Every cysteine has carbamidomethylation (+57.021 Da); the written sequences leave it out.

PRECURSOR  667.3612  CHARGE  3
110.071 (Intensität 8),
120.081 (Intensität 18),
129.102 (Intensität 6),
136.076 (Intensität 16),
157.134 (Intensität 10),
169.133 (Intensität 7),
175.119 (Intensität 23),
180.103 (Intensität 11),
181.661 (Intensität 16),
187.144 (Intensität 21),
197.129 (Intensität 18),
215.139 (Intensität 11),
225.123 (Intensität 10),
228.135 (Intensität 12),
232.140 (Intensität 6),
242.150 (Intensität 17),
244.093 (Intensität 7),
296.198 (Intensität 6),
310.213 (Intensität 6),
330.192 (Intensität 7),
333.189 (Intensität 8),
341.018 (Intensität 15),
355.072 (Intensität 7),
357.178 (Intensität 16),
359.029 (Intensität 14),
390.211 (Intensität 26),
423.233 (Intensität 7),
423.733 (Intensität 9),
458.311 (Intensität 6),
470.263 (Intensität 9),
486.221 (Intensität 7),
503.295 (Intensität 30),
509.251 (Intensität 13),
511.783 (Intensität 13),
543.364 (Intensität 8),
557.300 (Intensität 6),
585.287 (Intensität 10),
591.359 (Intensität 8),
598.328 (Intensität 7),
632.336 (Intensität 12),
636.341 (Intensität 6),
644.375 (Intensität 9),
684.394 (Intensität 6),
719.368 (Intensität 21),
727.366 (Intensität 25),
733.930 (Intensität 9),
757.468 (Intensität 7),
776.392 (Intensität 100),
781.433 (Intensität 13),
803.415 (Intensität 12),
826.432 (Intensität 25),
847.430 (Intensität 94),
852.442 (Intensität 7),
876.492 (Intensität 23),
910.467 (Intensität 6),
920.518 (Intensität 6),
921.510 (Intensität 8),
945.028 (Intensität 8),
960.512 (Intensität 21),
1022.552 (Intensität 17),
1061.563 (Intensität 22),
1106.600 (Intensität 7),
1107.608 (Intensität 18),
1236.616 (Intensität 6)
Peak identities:
175.119: y1
187.144: internal LT-CO
197.129: internal LT-H2O
215.139: internal LT
225.123: b2-NH3
232.140: y2
242.150: b2
244.093: internal QD
333.189: y3
357.178: b3
390.211: y4
503.295: y5
598.328: b6
632.336: y6
719.368: y7
727.366: b7
776.392: y8
826.432: b8
847.430: y9
921.510: b9-H2O
960.512: y10
1022.552: b10-H2O
1061.563: y11
Best match: LQDAGIEVLTIAGSELGTGR
Confidence: 0.99
Molecular formula: C85H146N24O31 | Explained intensity: 58% | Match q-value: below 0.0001 | Source protein: Arginine deiminase (arcA, P9WQ05) | Measured neutral mass: 1999.062 Da | Order not shown by the fragments: L1-Q2, A4-I6
Likely interfering peptide: HASNVPQCALYLADVIAR [z=3] - y4 458.311, b5 509.251, y6 644.375, y8 920.518

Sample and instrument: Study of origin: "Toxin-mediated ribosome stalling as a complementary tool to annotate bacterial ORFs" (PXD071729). In terms of species, the sample is from Mycobacterium tuberculosis H37Rv. Peptides were generated by digestion with trypsin. Data acquired on Orbitrap Eclipse.